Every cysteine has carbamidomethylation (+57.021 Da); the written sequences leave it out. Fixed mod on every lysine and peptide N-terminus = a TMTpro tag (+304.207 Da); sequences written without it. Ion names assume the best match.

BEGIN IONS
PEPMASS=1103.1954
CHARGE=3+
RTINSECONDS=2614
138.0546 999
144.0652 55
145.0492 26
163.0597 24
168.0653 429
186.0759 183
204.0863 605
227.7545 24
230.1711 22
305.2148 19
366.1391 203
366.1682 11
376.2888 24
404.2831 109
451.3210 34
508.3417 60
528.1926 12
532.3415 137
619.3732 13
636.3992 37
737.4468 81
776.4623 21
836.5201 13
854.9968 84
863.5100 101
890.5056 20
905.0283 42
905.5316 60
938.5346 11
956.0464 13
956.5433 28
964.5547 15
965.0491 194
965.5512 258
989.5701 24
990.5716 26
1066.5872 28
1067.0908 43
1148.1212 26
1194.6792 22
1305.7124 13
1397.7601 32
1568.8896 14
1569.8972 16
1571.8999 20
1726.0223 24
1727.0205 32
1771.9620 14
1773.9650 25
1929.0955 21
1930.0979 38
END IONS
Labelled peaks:
  451.3210 y1
  508.3417 y2
  636.3992 y3
  737.4468 y4
  836.5201 y5
  1194.6792 y8
  404.2831 b1
  532.3415 b2
  776.4623 b4
  890.5056 b5
  989.5701 b6
  619.3732 y3-NH3
  1305.7124 y9-NH3
  376.2888 a1
  138.0546 ox HexNAc fragment
  144.0652 ox HexNAc fragment
  168.0653 ox HexNAc-2H2O
  186.0759 ox HexNAc-H2O
  204.0863 ox HexNAc
  366.1391 ox HexHexNAc
  528.1926 ox Hex2HexNAc
  863.5100 Y0 2+
  965.0491 Y1 2+
  1066.5872 Y2 2+
  1726.0223 Y0
  1929.0955 Y1
  305.2148 tag ion
  965.5512 Y1 2+ isotope
  990.5716 b6 isotope
  1067.0908 Y2 2+ isotope
  1727.0205 Y0 isotope
  1930.0979 Y1 isotope
Sequence: VQPFN[Glycan:HexNAc3Hex6]VTQGK
Assignment confidence: 90%
Modifications: an N-glycan of composition HexNAc3Hex6 on N5; Formula: C126[13C]14H229N19[15N]4O66; Calculated monoisotopic mass: 3306.5621 Da; Share of listed intensity explained: 88%; Backbone bonds with an ion: 8 of 9; Protein match: Lysosome-associated membrane glycoprotein 2 (LAMP2, P13473); Organism: Homo sapiens; Order not shown by the fragments: P3-F4

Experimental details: The sample was taken from Homo sapiens. Recorded for this sample: material: cells. The enzyme used for digestion was trypsin. For these spectra the fragmentation method was HCD.